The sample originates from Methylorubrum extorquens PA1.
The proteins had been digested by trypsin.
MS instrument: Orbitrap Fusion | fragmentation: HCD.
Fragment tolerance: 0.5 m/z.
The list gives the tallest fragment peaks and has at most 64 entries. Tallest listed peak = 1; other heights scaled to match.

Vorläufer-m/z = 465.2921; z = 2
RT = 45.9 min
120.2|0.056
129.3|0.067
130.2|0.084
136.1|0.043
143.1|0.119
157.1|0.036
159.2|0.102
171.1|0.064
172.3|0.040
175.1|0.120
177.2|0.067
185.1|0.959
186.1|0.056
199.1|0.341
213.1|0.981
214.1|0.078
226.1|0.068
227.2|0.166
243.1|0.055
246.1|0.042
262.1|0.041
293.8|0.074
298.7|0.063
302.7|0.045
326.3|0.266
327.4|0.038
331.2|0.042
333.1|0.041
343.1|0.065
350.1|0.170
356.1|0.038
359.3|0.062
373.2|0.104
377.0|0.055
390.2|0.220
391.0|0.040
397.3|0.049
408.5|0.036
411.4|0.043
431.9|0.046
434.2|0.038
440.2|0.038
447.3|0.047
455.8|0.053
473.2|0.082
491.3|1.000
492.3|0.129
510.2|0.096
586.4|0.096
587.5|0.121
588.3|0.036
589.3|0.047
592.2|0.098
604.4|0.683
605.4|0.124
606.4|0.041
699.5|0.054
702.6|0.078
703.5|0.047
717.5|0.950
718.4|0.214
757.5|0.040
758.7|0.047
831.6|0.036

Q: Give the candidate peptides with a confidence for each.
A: VLLLTGASR 0.99

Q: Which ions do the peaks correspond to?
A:
- 157.1: y1-H2O
- 175.1: y1
- 185.1: a2
- 213.1: b2
- 246.1: y5++
- 302.7: y6++
- 326.3: b3
- 333.1: y3
- 359.3: y7++
- 373.2: y4-NH3
- 390.2: y4
- 391.0: y4 iso1
- 411.4: a4
- 473.2: y5-H2O
- 491.3: y5
- 492.3: y5 iso1
- 586.4: y6-H2O
- 604.4: y6
- 605.4: y6 iso1
- 699.5: y7-H2O
- 717.5: y7
- 718.4: y7 iso1

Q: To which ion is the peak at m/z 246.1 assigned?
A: At m/z 246.1 the ion is y5++, which denotes the last 5 residues (TGASR), charge 2+.